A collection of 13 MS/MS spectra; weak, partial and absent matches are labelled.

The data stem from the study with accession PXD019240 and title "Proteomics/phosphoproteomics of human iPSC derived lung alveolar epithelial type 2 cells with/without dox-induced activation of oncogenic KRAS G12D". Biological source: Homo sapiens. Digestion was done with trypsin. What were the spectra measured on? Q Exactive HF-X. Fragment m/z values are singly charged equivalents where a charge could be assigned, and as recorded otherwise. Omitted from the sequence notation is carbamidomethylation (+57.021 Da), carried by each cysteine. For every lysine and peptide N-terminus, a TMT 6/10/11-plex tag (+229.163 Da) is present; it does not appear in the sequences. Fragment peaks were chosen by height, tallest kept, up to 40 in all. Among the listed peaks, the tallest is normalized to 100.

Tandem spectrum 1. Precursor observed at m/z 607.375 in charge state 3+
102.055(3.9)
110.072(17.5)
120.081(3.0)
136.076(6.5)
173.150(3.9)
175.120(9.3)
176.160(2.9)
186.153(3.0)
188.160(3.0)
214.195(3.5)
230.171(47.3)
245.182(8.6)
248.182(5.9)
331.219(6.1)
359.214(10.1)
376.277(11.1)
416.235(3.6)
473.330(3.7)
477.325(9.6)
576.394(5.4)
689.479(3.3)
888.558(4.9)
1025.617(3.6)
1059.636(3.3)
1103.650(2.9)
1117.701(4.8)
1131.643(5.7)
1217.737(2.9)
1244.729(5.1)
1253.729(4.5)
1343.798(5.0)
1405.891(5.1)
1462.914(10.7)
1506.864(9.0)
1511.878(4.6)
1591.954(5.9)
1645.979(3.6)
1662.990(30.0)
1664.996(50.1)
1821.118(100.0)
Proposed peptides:
#1 EGPSSSKLVTK - 0.90
Matched intensity: 27%; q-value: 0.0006; Protein's organism: Homo sapiens
Identified fragments: 230.17: cleaved tag, 376.28: y1, 359.21: b1, 477.33: y2, 331.22: a1, 1131.64: b7, 576.39: y3, 1244.73: b8, 1343.80: b9, 102.06: imm(E), 416.24: b2, 689.48: y4, 1103.65: a7

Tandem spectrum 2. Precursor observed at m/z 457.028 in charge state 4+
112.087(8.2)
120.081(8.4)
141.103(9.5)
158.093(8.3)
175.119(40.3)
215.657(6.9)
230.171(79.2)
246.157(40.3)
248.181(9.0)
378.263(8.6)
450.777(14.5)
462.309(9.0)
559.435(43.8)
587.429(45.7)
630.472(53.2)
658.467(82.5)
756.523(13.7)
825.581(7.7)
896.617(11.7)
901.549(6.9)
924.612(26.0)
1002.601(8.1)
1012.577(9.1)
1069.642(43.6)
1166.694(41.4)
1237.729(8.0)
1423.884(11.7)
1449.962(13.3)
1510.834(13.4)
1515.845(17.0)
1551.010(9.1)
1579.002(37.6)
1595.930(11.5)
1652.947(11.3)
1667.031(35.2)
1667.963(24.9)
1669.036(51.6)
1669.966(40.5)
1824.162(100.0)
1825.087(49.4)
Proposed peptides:
#1 AETKNSGFKR - 0.70
Identified fragments: 230.17: cleaved tag, 1825.09: precursor, 246.16: y4+++, 175.12: y1, 120.08: imm(F), 158.09: y1-NH3, 112.09: imm(R-NH3), 1002.60: b5

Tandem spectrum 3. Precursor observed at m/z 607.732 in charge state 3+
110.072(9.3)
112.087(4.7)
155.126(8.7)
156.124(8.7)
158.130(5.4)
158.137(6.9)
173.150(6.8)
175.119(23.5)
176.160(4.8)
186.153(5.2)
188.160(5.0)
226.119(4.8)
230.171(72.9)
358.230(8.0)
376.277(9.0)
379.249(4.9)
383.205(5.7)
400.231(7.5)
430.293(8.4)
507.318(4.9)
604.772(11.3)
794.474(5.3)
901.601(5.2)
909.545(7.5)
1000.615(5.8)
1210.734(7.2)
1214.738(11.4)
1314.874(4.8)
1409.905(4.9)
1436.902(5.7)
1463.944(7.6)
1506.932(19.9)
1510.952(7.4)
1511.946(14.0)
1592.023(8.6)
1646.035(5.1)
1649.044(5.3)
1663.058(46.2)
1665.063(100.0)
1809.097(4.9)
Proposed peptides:
#1 QIKKEMK - 0.75
#2 QLKEKMK - 0.15
Another sequence also explains some of the peaks.
Identified fragments (top candidate): 230.17: cleaved tag, 376.28: y1, 358.23: b1, 507.32: y2, 1314.87: b5

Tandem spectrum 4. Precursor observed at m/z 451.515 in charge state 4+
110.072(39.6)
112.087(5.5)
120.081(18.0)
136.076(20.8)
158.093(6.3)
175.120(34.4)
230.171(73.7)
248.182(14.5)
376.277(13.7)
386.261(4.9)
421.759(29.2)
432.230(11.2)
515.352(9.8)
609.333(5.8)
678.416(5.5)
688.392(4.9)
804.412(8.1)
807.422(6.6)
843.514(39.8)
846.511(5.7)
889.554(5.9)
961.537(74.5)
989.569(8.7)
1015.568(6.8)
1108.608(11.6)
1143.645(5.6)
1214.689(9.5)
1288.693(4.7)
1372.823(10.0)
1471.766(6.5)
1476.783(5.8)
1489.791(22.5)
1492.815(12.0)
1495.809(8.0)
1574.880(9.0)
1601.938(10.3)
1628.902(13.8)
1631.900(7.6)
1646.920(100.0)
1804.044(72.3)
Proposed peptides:
#1 SDKGDFYKR - 0.99
Matched intensity: 40%; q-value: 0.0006; Protein's organism: Homo sapiens
Identified fragments: 961.54: b5, 230.17: cleaved tag, 175.12: y1, 421.76: y4++, 136.08: imm(Y), 120.08: imm(F), 1108.61: b6, 432.23: b2, 515.35: y2-NH3, 158.09: y1-NH3, 846.51: b4, 678.42: y3-NH3, 112.09: imm(R-NH3)

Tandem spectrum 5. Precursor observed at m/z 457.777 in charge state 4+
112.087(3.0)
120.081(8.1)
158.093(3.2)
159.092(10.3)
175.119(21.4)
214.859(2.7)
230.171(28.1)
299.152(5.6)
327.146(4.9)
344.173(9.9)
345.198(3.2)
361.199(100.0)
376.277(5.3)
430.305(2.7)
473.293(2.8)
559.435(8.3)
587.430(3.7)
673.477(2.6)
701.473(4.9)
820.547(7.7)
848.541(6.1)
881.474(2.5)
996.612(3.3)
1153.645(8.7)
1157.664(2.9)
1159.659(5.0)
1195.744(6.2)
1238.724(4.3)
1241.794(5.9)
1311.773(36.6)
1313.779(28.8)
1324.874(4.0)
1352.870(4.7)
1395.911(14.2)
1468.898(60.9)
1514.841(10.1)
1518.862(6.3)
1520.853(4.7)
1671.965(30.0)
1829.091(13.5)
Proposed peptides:
#1 KNFFKDWR - 0.99
Matched intensity: 45%; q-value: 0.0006; Protein's organism: Homo sapiens
Identified fragments: 361.20: y2, 230.17: cleaved tag, 175.12: y1, 159.09: imm(W), 344.17: y2-NH3, 559.44: a1, 120.08: imm(F), 820.55: a3, 848.54: b3, 701.47: b2, 1352.87: b5, 1324.87: a5, 587.43: b1, 158.09: y1-NH3, 112.09: imm(R-NH3), 673.48: a2

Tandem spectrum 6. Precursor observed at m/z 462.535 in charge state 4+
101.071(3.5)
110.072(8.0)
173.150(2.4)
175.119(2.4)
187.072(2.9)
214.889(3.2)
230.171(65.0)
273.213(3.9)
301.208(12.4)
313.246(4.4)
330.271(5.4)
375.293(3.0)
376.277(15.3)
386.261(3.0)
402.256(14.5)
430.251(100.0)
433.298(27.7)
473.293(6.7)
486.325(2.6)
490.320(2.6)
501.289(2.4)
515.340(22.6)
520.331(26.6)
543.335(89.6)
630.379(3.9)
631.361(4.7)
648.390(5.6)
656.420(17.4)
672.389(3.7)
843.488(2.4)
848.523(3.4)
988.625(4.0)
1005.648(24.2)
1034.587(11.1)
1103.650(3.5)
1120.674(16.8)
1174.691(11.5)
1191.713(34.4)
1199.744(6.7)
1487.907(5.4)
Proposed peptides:
#1 AEIIADKQSGK - 0.99
Matched intensity: 90%; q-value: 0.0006; Protein's organism: Homo sapiens
Identified fragments: 430.25: b2, 543.34: b3, 230.17: cleaved tag, 1191.71: y7, 433.30: y2, 520.33: y3, 1005.65: y5, 515.34: a3, 656.42: b4, 1120.67: y6, 376.28: y1, 402.26: a2, 301.21: b1, 1174.69: y7-NH3, 473.29: int DK, 1199.74: b7, 648.39: y4, 631.36: y4-NH3, 988.63: y5-NH3, 630.38: y4-H2O, 273.21: a1, 672.39: int ADKQ, 101.07: imm(Q), 1103.65: y6-NH3, 187.07: int AD, 486.33: int KQ

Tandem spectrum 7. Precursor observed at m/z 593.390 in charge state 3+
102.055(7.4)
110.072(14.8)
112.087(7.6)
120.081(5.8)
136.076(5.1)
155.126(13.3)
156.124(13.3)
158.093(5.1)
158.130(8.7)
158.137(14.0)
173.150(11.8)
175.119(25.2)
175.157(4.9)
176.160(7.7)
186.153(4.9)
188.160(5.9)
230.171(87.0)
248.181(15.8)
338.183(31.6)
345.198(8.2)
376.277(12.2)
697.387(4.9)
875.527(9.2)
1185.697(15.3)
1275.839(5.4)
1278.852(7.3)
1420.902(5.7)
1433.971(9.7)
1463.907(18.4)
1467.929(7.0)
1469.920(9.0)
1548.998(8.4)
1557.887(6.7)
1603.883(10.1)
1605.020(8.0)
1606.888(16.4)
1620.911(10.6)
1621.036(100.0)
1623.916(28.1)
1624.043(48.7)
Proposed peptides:
#1 DLKEKTK - 0.40
#2 DLKTEKK - 0.20
Another sequence also explains some of the peaks.
Identified fragments (top candidate): 230.17: cleaved tag, 376.28: y1, 1433.97: y6, 345.20: b1, 102.06: imm(E)

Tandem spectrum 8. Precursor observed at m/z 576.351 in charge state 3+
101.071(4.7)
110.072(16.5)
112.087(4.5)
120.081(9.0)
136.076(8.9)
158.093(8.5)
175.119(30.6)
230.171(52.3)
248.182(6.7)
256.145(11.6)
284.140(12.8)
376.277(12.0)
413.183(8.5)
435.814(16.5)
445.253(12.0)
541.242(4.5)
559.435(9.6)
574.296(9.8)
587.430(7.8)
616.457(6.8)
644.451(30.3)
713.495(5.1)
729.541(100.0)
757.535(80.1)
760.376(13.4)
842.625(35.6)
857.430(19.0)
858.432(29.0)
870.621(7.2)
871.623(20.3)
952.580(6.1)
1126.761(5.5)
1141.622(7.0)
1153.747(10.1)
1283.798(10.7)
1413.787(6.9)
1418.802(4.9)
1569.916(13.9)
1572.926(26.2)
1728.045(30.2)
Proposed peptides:
#1 KGLIPWEQAAR - 0.99
Matched intensity: 69%; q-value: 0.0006; Protein's organism: Homo sapiens
Identified fragments: 729.54: a3, 757.54: b3, 230.17: cleaved tag, 842.63: a4, 175.12: y1, 644.45: b2, 857.43: y7, 435.81: b4++, 760.38: y6, 284.14: int PW, 445.25: y4, 256.15: int PW-CO, 1153.75: b6, 574.30: y5, 559.44: a1, 413.18: int PWE, 158.09: y1-NH3, 587.43: b1, 870.62: b4, 616.46: a2, 101.07: imm(Q), 541.24: int PWEQ, 112.09: imm(R-NH3)

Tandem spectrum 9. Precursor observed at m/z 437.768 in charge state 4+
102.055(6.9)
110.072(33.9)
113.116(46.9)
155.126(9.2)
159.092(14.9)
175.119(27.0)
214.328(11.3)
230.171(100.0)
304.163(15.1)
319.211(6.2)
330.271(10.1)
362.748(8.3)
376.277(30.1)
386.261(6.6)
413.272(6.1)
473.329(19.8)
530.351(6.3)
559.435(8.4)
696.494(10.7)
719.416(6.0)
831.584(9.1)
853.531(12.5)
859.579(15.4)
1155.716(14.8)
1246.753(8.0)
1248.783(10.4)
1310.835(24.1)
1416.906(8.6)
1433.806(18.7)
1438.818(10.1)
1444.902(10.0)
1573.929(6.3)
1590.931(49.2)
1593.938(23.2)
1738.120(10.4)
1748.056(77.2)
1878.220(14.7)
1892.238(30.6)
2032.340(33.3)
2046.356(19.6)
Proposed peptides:
#1 LKEEKEER - 0.90
Matched intensity: 32%; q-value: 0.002; Protein's organism: Homo sapiens
Identified fragments: 230.17: cleaved tag, 1748.06: precursor, 175.12: y1, 304.16: y2, 1444.90: b6, 1416.91: a6, 102.06: imm(E), 1573.93: b7

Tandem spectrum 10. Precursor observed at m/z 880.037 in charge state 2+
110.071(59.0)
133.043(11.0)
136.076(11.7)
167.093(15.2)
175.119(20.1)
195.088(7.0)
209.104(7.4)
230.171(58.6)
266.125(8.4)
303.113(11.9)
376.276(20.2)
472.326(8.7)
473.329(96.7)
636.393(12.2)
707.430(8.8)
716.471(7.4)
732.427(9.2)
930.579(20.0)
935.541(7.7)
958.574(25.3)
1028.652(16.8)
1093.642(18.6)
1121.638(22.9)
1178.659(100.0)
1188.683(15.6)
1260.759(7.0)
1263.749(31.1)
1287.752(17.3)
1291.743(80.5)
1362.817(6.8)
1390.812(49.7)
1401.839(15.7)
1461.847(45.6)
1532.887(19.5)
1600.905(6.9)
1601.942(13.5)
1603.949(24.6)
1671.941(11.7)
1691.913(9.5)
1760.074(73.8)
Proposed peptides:
#1 IKNVDCVLLAR - 0.90
Matched intensity: 15%; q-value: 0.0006; Protein's organism: Homo sapiens
Identified fragments: 230.17: cleaved tag, 175.12: y1, 1287.75: b7, 1028.65: b5, 1188.68: b6, 133.04: imm(C(cam)), 472.33: y4

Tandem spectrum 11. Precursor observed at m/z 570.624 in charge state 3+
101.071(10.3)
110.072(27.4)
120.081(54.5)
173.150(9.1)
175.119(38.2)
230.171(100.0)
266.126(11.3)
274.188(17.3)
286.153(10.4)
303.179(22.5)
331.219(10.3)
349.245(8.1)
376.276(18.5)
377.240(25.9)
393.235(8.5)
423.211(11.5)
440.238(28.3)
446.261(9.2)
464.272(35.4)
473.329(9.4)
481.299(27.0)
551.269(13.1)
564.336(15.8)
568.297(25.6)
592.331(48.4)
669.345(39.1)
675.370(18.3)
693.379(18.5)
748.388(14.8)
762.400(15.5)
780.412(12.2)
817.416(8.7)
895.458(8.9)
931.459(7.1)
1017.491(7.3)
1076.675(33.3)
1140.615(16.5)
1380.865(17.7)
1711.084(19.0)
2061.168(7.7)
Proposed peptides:
#1 FSQTSNFTQHQR - 0.99
Matched intensity: 72%; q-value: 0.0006; Protein's organism: Homo sapiens
Identified fragments: 230.17: cleaved tag, 120.08: imm(F), 592.33: b3, 669.35: y5, 175.12: y1, 464.27: b2, 440.24: y3, 110.07: imm(H), 377.24: b1, 568.30: y4, 303.18: y2, 693.38: b4, 675.37: b4-H2O, 564.34: a3, 762.40: b5-H2O, 551.27: y4-NH3, 780.41: b5, 423.21: y3-NH3, 266.13: int QH, 286.15: y2-NH3, 101.07: imm(Q), 446.26: b2-H2O, 349.25: a1, 1017.49: y8

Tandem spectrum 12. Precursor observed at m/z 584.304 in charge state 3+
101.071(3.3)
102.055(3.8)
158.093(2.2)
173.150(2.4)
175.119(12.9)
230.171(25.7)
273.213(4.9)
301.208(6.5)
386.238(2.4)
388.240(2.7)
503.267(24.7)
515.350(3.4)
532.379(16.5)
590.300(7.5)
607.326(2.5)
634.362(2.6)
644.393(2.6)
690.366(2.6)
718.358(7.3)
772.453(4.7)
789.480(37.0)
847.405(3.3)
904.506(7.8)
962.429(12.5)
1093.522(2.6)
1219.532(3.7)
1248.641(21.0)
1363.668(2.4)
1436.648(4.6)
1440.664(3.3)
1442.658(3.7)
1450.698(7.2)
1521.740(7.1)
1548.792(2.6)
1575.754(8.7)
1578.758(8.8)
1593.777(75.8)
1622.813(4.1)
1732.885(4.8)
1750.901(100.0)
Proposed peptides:
#1 ASDSQEDQEKR - 0.99
Matched intensity: 71%; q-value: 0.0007; Protein's organism: Homo sapiens
Identified fragments: 1750.90: precursor, 789.48: y4, 230.17: cleaved tag, 503.27: b3, 1248.64: y8, 532.38: y2, 175.12: y1, 962.43: b7, 904.51: y5, 590.30: b4, 718.36: b5, 1450.70: y10, 301.21: b1, 273.21: a1, 772.45: y4-NH3, 102.06: imm(E), 1219.53: b9, 515.35: y2-NH3, 101.07: imm(Q), 847.41: b6, 388.24: b2, 690.37: a5, 644.39: y3-NH3, 1363.67: y9, 386.24: y4-H2O++, 158.09: y1-NH3

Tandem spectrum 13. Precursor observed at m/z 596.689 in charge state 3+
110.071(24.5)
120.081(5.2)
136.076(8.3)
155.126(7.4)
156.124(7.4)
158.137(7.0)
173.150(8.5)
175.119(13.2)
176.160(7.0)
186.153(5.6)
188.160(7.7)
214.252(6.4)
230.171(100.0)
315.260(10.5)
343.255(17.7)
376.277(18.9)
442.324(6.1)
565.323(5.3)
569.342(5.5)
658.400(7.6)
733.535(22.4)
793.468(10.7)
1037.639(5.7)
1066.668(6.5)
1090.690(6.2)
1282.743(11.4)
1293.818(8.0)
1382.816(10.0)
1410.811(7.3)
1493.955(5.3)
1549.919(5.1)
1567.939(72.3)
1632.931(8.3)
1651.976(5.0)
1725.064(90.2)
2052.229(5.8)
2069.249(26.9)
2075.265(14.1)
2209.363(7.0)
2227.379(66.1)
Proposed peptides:
#1 LVSEYM[Oxidation]SKK - 0.90
Matched intensity: 31%; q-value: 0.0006; Protein's organism: Homo sapiens
Identified fragments: 230.17: cleaved tag, 733.54: y2, 376.28: y1, 343.26: b1, 1282.74: y7-CH4SO, 315.26: a1, 136.08: imm(Y), 658.40: b4, 1066.67: y5-CH4SO, 442.32: b2